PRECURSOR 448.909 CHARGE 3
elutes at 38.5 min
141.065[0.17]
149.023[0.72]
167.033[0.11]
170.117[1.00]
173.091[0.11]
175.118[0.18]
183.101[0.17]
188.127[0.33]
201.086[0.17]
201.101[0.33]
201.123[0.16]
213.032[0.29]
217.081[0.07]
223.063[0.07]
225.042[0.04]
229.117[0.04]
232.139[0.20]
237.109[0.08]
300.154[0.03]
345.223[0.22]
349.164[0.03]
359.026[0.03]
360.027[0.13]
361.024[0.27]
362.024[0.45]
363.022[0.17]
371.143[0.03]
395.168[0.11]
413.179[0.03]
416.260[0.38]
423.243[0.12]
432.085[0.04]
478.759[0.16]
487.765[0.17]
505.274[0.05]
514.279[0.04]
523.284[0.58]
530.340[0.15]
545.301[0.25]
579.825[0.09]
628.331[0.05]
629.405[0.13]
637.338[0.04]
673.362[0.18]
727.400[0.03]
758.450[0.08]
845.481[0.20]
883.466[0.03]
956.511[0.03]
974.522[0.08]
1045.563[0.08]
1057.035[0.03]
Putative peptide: ADIAESQ[+0.9840]VNKLR
Estimated probability: 99%
PTMs: deamidation on Q7
Elemental formula: C56H97N17O21
Monoisotopic mass: 1343.7045 Da
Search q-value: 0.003
Order not shown by the fragments: N9-L11
Fragment ions:
* 175.12 = y1
* 300.15 = b3
* 423.24 = y7²⁺
* 478.76 = y8-H2O²⁺
* 487.77 = y8²⁺
* 514.28 = y9-H2O²⁺
* 523.28 = y9²⁺
* 530.34 = y4
* 579.83 = y10²⁺
* 628.33 = y11-H2O²⁺
* 629.41 = y5
* 637.34 = y11²⁺
* 758.45 = y6
* 845.48 = y7
* 956.51 = y8-H2O
* 974.52 = y8
* 1045.56 = y9

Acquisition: This one is from Ovis aries. Conditions of this sample: material: food residue from copper-alloy cauldron; setting: archaeological burial context; site: Inozemtsevo cauldron. Proteins were proteolysed with trypsin. Instrument used: Q Exactive.